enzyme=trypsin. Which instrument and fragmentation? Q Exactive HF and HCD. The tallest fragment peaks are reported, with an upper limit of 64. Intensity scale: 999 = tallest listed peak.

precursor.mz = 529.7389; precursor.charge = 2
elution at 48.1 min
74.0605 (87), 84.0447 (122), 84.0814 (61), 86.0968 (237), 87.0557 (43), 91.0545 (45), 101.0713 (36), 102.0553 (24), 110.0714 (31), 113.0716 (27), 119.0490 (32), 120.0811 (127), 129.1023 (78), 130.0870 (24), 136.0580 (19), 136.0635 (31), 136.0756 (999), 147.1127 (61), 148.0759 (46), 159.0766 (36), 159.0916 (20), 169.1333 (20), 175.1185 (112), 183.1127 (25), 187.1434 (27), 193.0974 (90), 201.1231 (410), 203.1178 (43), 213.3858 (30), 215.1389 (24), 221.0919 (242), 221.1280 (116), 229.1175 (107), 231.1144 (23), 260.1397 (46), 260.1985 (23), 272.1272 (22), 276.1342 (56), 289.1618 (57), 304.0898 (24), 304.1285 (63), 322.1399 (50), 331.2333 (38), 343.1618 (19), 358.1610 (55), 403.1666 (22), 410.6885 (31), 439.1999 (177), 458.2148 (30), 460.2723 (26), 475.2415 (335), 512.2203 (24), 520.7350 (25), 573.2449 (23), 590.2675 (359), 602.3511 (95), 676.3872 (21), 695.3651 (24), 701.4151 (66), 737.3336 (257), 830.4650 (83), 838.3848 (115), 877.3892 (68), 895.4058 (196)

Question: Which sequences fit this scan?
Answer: YGTFDWNR
Estimated confidence: 0.99

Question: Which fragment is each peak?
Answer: immonium Y = 136.0756, y4+ = 590.2675, y3+ = 475.2415, y5+ = 737.3336, b2+ = 221.0919, y7+ = 895.4058, y7-H2O++ = 439.1999, immonium F = 120.0811, y6+ = 838.3848, y1+ = 175.1185, a2+ = 193.0974, immonium T = 74.0605, y7-H2O+ = 877.3892, b3-H2O+ = 304.1285, y2+ = 289.1618, b3+ = 322.1399, immonium N = 87.0557, internal-GT = 159.0766, y6-H2O++ = 410.6885, y3-NH3+ = 458.2148, parent-H2O++ = 520.7350, y4-NH3+ = 573.2449, immonium W = 159.0916
Further peaks fit a co-eluting peptide: DIEVAAEALK/2 at m/z 529.79, with y1+ = 147.1127, b2+ = 229.1175, y2+ = 260.1985, y3+ = 331.2333, b3+ = 358.1610, y6+ = 602.3511, y7+ = 701.4151, y8+ = 830.4650